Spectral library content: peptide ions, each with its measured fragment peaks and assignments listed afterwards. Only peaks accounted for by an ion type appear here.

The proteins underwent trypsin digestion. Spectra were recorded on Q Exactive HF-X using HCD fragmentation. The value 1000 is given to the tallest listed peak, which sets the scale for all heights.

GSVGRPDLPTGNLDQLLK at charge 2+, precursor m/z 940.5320
669.3400=1000 (b7)
260.2002=680 (y2)
1379.7120=660 (b14)
147.1148=621 (y1)
782.4280=619 (b8)
810.9335=568 (b16^2+)
754.3901=525 (b15^2+)
501.3466=523 (y4)
129.1041=493 (y1-H2O)
1211.7195=492 (y11)
457.2590=429 (b5)
932.0169=367 (p-NH3^2+)
373.2857=324 (y3)
931.5298=311 (p-H2O^2+)
1620.8596=289 (b16)
1098.6279=276 (y10)
130.0882=245 (y1-NH3)
690.3586=220 (b14^2+)
1507.7610=205 (b15)
632.8434=198 (b13^2+)
1423.7930=196 (y13)
867.4779=192 (b17^2+)
576.2988=186 (b12^2+)
1151.6042=185 (b12)
1134.5593=183 (b12-NH3)
802.4271=176 (b16-NH3^2+)
616.3763=172 (y5)
Estimated confidence: 99%

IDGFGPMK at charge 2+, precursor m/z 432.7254
751.3540=1000 (y7)
636.3266=697 (y6)
201.1261=338 (a2)
375.2100=232 (y3)
129.1042=230 (y1-H2O)
229.1219=202 (b2)
733.3420=147 (y7-H2O)
147.1149=137 (y1)
414.2258=106 (y4-H2O)
579.3007=88 (y5)
104.0546=84 (immonium M)
120.0828=77 (immonium F)
Estimated confidence: 99%

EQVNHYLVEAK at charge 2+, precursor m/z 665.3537
218.1531=1000 (y2)
656.3478=825 (p-H2O^2+)
147.1149=574 (y1)
129.1042=571 (y1-H2O)
258.1120=511 (b2)
240.1012=407 (b2-H2O)
973.5233=328 (y8)
130.0882=282 (y1-NH3)
329.1863=277 (a3)
347.1970=258 (y3)
1112.5541=252 (b9)
722.4196=247 (y6)
1072.5923=237 (y9)
859.4794=236 (y7)
884.4388=215 (b7)
983.5077=208 (b8)
102.0568=191 (a1)
446.2673=191 (y4)
771.3525=181 (b6)
559.3527=179 (y5)
866.4269=178 (b7-H2O)
965.4943=173 (b8-H2O)
753.3424=157 (b6-H2O)
1094.5392=156 (b9-H2O)
536.8016=151 (y9^2+)
590.2750=139 (b5-H2O)
200.1423=139 (y2-H2O)
608.2855=116 (b5)
339.1693=113 (b3-H2O)
487.2658=107 (y8^2+)
592.3198=106 (y10-NH3^2+)
110.0732=96 (immonium H)
867.4183=94 (b7-NH3)
Estimated confidence: 99%

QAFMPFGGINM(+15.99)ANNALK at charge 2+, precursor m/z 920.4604
347.1757=1000 (b3)
1362.7015=493 (y13)
200.1057=328 (b2)
681.8545=304 (y13^2+)
1298.7031=281 (y13-CH4SO)
120.0826=276 (immonium F)
330.1481=195 (b3-NH3)
1118.5770=149 (y11)
329.1649=117 (b3-H2O)
460.2066=106 (b4-H2O)
319.1810=104 (a3)
478.2180=103 (b4)
217.1367=94 (int(PF-CO))
891.4461=88 (y8)
172.1102=85 (a2)
911.9547=82 (p-NH3^2+)
302.1536=76 (int(PFG))
147.1148=74 (y1)
182.0950=71 (b2-H2O)
649.8548=70 (y13-CH4SO^2+)
1054.5791=68 (y11-CH4SO)
747.3751=63 (y14^2+)
1265.6439=61 (y12)
911.4542=60 (p-H2O^2+)
1061.5566=59 (y10)
461.1943=55 (b4-NH3)
104.0547=55 (immonium M)
1493.7391=53 (y14)
245.1313=51 (int(PF))
260.1996=50 (y2)
630.3651=48 (y6)
101.0728=44 (a1)
1345.6730=42 (y13-NH3)
450.2228=41 (a4)
827.4471=39 (y8-CH4SO)
359.1763=39 (int(PFGG))
Estimated confidence: 99%

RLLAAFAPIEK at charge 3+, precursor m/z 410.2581
120.0827=1000 (immonium F)
525.3580=528 (b5)
486.2987=527 (y4)
454.3193=368 (b4)
672.4290=292 (b6)
243.6534=231 (y4^2+)
557.3375=225 (y5)
276.1597=186 (y2)
258.1485=152 (y2-H2O)
497.3651=139 (a5)
383.2828=135 (b3)
191.1210=119 (int(AF-CO))
340.1907=117 (int(PIE))
147.1151=113 (y1)
211.1468=112 (int(PI))
129.1044=103 (y1-H2O)
183.1520=99 (int(PI-CO))
644.4363=96 (a6)
426.3249=93 (a4)
389.2459=89 (y3)
704.4133=87 (y6)
270.1956=72 (b2)
219.1161=69 (int(AF))
Estimated confidence: 99%

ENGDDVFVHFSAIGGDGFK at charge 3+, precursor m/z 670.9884
568.2879=1000 (y11^2+)
226.0853=858 (b2-H2O)
580.2801=850 (y6)
998.5075=744 (y10)
691.3579=644 (y13^2+)
851.4362=628 (y9)
120.0826=490 (immonium F)
351.2076=468 (y3)
110.0731=454 (immonium H)
1135.5687=392 (y11)
513.1642=382 (b5-H2O)
384.2083=374 (int(FVH))
884.4290=361 (y17^2+)
129.1041=323 (y1-H2O)
693.3656=316 (y7)
147.1148=290 (y1)
740.8935=286 (y14^2+)
102.0567=279 (a1)
798.4073=278 (y15^2+)
764.4022=258 (y8)
617.8221=230 (y12^2+)
288.0861=221 (int(GDD))
237.1378=210 (int(VH))
283.1072=197 (b3-H2O)
Estimated confidence: 99%